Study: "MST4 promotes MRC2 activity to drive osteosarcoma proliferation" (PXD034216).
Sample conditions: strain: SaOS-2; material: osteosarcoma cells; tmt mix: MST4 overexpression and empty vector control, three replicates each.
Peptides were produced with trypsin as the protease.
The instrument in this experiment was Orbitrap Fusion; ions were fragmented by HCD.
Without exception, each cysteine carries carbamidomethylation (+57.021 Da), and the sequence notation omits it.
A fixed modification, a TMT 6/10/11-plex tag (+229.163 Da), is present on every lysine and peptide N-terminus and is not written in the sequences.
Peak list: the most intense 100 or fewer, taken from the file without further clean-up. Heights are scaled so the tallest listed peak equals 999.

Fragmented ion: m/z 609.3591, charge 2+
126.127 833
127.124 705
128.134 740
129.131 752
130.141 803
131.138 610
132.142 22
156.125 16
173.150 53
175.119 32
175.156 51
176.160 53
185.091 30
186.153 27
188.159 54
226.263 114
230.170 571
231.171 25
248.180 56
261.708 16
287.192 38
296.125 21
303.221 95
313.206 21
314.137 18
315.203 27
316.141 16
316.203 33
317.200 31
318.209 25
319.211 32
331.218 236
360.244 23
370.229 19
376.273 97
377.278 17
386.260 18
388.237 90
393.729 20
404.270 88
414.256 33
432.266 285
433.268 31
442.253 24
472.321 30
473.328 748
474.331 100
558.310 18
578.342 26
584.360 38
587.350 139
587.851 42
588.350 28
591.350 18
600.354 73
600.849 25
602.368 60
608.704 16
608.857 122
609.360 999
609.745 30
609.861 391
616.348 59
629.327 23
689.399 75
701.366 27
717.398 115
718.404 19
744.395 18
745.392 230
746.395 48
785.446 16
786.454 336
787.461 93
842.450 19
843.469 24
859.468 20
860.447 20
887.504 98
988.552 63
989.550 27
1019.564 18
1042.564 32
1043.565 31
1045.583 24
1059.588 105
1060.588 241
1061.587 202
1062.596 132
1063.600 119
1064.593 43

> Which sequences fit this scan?
1. TTPSEPK | confident, 99%

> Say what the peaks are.
376.273,y1
473.328,y2
602.368,y3
689.399,y4
786.454,y5
393.729,y5++
887.504,y6
331.218,b1
432.266,b2
616.348,b4
745.392,b5
842.450,b6
584.360,y3-H2O
414.256,b2-H2O
303.221,a1
404.270,a2
588.350,a4
717.398,a5
600.354,precursor-H2O++
609.360,precursor++
185.091,internal PS
230.170,whole tag
126.127,reporter ion
127.124,reporter ion
128.134,reporter ion
129.131,reporter ion
130.141,reporter ion
131.138,reporter ion
132.142,reporter ion isotope
231.171,whole tag isotope
377.278,y1 isotope
433.268,b2 isotope
474.331,y2 isotope
609.861,precursor++ isotope
718.404,a5 isotope
746.395,b5 isotope
787.461,y5 isotope

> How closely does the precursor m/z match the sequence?
Compared with the calculated m/z (609.3607), the error amounts to -2.7 ppm.

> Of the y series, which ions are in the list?
y1, y2, y3, y4, y5 and y6.

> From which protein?
Histone-lysine N-methyltransferase 2A (KMT2A, Q03164), residues 1322 to 1328.